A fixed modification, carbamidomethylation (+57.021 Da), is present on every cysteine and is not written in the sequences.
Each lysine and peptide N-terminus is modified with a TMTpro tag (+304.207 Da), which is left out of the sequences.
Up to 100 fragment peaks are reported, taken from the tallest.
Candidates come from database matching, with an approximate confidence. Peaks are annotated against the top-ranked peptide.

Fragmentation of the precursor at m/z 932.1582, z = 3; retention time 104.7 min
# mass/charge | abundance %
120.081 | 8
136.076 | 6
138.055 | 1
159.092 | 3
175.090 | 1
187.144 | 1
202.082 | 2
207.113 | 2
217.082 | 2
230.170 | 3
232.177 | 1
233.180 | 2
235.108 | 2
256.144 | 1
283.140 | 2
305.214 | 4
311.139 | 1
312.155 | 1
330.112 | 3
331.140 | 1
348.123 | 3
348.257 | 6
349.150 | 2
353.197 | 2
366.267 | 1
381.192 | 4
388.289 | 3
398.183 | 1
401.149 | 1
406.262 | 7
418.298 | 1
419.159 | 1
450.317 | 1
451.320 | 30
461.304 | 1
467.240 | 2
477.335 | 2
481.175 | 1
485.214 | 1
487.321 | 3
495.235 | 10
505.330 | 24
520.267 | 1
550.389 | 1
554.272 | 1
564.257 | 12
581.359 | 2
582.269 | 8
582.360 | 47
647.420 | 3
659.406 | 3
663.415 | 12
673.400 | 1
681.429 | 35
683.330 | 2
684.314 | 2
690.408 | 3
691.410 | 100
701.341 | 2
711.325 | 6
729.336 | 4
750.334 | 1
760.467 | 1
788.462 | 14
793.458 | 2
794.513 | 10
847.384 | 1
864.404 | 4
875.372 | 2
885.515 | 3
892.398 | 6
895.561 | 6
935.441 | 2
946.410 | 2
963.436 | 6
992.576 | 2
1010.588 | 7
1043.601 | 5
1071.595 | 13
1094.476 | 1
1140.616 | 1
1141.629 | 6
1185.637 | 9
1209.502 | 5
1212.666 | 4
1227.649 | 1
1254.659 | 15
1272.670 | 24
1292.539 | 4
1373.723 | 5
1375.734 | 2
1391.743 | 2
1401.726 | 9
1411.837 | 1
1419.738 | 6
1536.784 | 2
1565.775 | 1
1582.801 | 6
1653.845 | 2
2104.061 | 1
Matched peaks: 451.320 -> y1 +K, 582.360 -> y2 +M, 681.429 -> y3 +V, 794.513 -> y4 +L, 895.561 -> y5 +T, 1010.588 -> y6 +D, 1141.629 -> y7 +M, 1212.666 -> y8 +A, 1375.734 -> y9 +Y, 2104.061 -> y15, 406.262 -> b1 +T, 505.330 -> b2 +V, 691.410 -> b3 +W, 788.462 -> b4 +P, 885.515 -> b5 +P, 1071.595 -> b6 +W, 1185.637 -> b7 +N, 1272.670 -> b8 +S, 1419.738 -> b9 +F, 1582.801 -> b10 +Y, 1653.845 -> b11 +A, 992.576 -> y6-H2O, 487.321 -> b2-H2O, 673.400 -> b3-H2O, 1254.659 -> b8-H2O, 1401.726 -> b9-H2O, 1565.775 -> b10-NH3, 477.335 -> a2, 663.415 -> a3, 760.467 -> a4, 1043.601 -> a6, 1391.743 -> a9, 202.082 -> int. NS, 207.113 -> int. SF-CO, 217.082 -> int. DT, 235.108 -> int. SF, 311.139 -> int. FY, 330.112 -> int. MDT-H2O, 331.140 -> int. NSF-H2O, 348.123 -> int. MDT, 349.150 -> int. NSF, 381.192 -> int. WPP, 398.183 -> int. PWN, 419.159 -> int. AMDT, 481.175 -> int. YAMD, 485.214 -> int. PWNS, 495.235 -> int. PPWN, 582.269 -> int. PPWNS, 729.336 -> int. PPWNSF, 120.081 -> immonium F, 136.076 -> immonium Y, 159.092 -> immonium W, 305.214 -> tag ion
Match: TVWPPWNSFYAMDTLVMK, confident
Molecular formula: C120[13C]14H198N24[15N]4O32S2
Precursor mass error: +0.3 ppm
Matched intensity: 80%
Backbone bonds with an ion: 17 of 17
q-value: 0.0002
Observed mass: 2793.453 Da
Stretches of unproven order: none

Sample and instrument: Origin (species): Rattus norvegicus. Proteins were digested with trypsin. Instrument: Q Exactive HF.